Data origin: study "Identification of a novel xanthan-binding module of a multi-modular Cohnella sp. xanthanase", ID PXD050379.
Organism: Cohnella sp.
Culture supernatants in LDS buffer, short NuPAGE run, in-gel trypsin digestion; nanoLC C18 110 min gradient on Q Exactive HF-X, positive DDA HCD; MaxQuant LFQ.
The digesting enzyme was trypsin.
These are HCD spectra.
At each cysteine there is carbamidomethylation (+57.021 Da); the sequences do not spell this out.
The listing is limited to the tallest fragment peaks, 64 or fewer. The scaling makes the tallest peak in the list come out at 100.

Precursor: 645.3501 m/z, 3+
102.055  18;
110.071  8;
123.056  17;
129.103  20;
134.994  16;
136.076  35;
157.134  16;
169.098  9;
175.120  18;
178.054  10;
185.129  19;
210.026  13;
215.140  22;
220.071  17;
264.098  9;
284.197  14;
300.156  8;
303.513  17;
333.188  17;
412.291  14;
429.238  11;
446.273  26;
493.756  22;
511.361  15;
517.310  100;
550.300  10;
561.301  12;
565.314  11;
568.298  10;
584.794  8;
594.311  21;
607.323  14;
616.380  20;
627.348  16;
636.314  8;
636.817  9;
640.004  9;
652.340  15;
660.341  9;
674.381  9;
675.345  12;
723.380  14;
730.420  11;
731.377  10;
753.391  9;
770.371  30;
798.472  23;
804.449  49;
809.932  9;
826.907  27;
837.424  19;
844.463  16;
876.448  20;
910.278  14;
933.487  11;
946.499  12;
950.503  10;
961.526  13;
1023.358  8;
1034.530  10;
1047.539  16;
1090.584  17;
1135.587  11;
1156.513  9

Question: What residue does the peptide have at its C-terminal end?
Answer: R, that is, arginine.

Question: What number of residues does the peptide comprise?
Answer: Length: 18 residues.

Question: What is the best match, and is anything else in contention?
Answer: KALVVTADYENNVALSAR - 99%

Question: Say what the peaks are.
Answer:
175.120: y1
333.188: y3
446.273: y4
517.310: y5
616.380: y6
730.420: y7
844.463: y8
412.291: b4
511.361: b5
798.472: b8
961.526: b9
1090.584: b10
102.055: E immonium
136.076: Y immonium
Further peaks fit a co-eluting peptide: ALVLHADHELNASTFAAR [z=3] - b2 185.129, b3 284.197, y5 565.314, y6 652.340, y7 723.380, y8 837.424, y9 950.503